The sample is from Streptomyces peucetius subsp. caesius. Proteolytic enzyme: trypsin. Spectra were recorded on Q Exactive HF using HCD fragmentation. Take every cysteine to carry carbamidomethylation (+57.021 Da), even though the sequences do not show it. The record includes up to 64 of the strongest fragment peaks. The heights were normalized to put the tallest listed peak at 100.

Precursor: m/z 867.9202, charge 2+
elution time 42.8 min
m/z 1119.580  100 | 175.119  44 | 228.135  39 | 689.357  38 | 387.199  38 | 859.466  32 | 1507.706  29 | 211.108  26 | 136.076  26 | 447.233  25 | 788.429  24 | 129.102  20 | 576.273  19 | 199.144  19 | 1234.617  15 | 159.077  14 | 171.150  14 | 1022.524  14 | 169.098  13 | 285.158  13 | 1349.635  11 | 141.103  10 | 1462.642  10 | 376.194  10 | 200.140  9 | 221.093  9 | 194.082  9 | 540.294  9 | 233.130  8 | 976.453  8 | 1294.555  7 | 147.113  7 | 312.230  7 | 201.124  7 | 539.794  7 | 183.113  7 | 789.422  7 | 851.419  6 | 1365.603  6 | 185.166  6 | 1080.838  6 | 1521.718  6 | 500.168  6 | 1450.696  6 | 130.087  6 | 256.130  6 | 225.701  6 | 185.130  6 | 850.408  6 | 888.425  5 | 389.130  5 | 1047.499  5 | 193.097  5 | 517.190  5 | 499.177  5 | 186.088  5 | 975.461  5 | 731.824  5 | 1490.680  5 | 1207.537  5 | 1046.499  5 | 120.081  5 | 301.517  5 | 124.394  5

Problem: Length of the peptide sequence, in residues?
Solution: 16 residues in total.

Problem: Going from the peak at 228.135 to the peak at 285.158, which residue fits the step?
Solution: Measured gap 57.023 versus residue mass 57.021: a match to glycine (G).

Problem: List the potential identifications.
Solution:
  VQGTDDPYAVLEASNR (very high, 99%)

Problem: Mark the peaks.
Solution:
1119.580: y10
175.119: y1
228.135: b2
689.357: y6
859.466: y8
1507.706: y14
211.108: b2-NH3
136.076: Y immonium
447.233: y4
788.429: y7
576.273: y5
1234.617: y11
159.077: internal GT
1022.524: y9
285.158: b3
1349.635: y12
376.194: y3
200.140: a2
1450.696: y13
389.130: internal GTDD
186.088: internal QG
1490.680: y14-NH3

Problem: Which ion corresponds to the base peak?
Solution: m/z 1119.580 is labelled y10, which refers to the last 10 residues (PYAVLEASNR), charge 1+.

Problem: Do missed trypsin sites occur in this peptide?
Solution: Zero missed sites.